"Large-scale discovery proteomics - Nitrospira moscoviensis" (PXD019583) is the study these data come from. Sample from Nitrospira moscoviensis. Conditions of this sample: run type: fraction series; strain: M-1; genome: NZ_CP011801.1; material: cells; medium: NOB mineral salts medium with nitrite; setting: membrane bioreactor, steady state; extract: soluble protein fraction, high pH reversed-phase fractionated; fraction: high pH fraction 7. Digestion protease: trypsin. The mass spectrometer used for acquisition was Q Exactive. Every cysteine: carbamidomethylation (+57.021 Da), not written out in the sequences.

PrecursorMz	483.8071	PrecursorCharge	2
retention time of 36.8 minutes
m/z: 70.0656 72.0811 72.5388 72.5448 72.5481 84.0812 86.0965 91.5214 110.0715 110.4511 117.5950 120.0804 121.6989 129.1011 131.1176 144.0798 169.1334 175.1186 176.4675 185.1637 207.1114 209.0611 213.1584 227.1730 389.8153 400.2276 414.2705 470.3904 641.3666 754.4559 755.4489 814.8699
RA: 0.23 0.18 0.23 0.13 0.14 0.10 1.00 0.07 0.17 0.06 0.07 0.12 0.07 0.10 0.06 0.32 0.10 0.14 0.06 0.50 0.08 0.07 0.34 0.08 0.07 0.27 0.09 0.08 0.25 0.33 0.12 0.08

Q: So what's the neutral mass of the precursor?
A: The expression (m/z − 1.00728) × 2 evaluates to 965.600 Da.

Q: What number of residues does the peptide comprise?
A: It has 9 residues.

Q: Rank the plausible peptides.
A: IVILQPGAR
Reliability: 0.99
Alternatives: none found

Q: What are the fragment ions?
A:
  86.0965 immonium L/I
  185.1637 a2
  213.1584 b2
  754.4559 y7
  400.2276 y4
  641.3666 y6
  70.0656 immonium P
  72.0811 immonium V
  175.1186 y1
  227.1730 int. IL